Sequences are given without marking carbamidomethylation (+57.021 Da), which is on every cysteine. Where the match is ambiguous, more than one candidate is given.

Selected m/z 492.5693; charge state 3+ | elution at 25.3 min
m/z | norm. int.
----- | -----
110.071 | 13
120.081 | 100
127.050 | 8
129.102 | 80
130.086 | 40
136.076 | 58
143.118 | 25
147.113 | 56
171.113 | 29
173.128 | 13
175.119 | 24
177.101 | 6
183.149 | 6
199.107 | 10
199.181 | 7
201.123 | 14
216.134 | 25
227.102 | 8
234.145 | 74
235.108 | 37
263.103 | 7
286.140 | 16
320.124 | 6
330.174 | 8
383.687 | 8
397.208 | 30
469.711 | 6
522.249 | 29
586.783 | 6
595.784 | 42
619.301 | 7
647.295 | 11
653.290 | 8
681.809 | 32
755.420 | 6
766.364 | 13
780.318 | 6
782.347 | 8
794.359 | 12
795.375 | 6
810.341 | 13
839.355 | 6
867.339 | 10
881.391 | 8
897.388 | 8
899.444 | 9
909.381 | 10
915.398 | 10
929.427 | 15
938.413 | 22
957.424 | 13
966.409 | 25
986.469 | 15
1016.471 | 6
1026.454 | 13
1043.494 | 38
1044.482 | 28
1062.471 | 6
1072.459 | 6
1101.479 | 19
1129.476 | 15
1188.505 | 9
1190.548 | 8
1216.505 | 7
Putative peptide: LGDFGSCRSVYSK, 99%
Elemental formula: C63H98N18O21S
Backbone bonds with an ion: 9 of 12
Measured neutral mass: 1474.686 Da
Ion assignments: 120.081 imm. F, 129.102 y1-18, 130.086 y1-17, 136.076 imm. Y, 143.118 a2, 147.113 y1, 171.113 b2, 199.107 y3^2, 216.134 y2-18, 234.145 y2, 235.108 internal DF-28, 263.103 internal DF, 286.140 b3, 320.124 internal GDF, 397.208 y3, 522.249 y9^2, 586.783 y10-18^2, 595.784 y10^2, 681.809 y12^2, 899.444 y7, 986.469 y8, 1043.494 y9, 1062.471 b10-17

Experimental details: Recorded for this sample: run type: standard. Dissociation method: HCD. These are synthetic peptides, not a digest.